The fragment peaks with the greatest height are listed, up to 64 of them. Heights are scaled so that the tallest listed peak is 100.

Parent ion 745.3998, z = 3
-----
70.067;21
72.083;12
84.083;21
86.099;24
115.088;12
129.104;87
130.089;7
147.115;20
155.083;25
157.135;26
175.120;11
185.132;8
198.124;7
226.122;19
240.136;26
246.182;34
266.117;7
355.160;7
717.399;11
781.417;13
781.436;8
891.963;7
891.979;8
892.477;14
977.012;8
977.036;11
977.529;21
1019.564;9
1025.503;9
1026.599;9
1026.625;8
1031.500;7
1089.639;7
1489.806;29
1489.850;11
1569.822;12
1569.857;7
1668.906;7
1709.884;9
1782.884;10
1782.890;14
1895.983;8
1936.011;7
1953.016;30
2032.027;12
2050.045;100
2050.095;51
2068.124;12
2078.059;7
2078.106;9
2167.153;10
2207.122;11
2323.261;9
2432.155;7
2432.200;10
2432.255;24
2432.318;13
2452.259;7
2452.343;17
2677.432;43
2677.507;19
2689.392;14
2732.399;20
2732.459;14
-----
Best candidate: AIPGLNVVRPADANETAIAWR
ID confidence: 0.90
PTMs: none
Formula: C99H160N30O29
Precursor error: -8.6 ppm
Cleavages seen: 8 of 20
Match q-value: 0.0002
Organism: Streptomyces globisporus
Observed mass: 2233.178 Da
Matched peaks:
-----
70.067;21 [Imm-P]
72.083;12 [Imm-V]
84.083;21 [?]
86.099;24 [Imm-L/I]
115.088;12 [?]
129.104;87 [?]
130.089;7 [?]
147.115;20 [?]
155.083;25 [?]
157.135;26 [a2]
175.120;11 [y1]
185.132;8 [b2]
198.124;7 [?]
226.122;19 [?]
240.136;26 [?]
246.182;34 [?]
266.117;7 [?]
355.160;7 [int. PADA]
717.399;11 [y6]
781.417;13 [?]
781.436;8 [?]
891.963;7 [y16²⁺]
891.979;8 [?]
892.477;14 [?]
977.012;8 [y18²⁺]
977.036;11 [?]
977.529;21 [?]
1019.564;9 [?]
1025.503;9 [?]
1026.599;9 [?]
1026.625;8 [?]
1031.500;7 [?]
1089.639;7 [?]
1489.806;29 [?]
1489.850;11 [?]
1569.822;12 [y14]
1569.857;7 [?]
1668.906;7 [y15]
1709.884;9 [?]
1782.884;10 [?]
1782.890;14 [y16]
1895.983;8 [y17]
1936.011;7 [y18-NH3]
1953.016;30 [y18]
2032.027;12 [?]
2050.045;100 [?]
2050.095;51 [y19]
2068.124;12 [?]
2078.059;7 [?]
2078.106;9 [?]
2167.153;10 [?]
2207.122;11 [?]
2323.261;9 [?]
2432.155;7 [?]
2432.200;10 [?]
2432.255;24 [?]
2432.318;13 [?]
2452.259;7 [?]
2452.343;17 [?]
2677.432;43 [?]
2677.507;19 [?]
2689.392;14 [?]
2732.399;20 [?]
2732.459;14 [?]
-----

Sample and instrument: The sample was obtained from Streptomyces globisporus. Sample conditions: material: mycelium; setting: rhizosphere isolate of wild medicinal plants; medium: ISP-4 broth; time: 3 days growth; extract: intracellular proteins, tryptic digest. For digestion, trypsin was used. The instrument was TripleTOF 5600.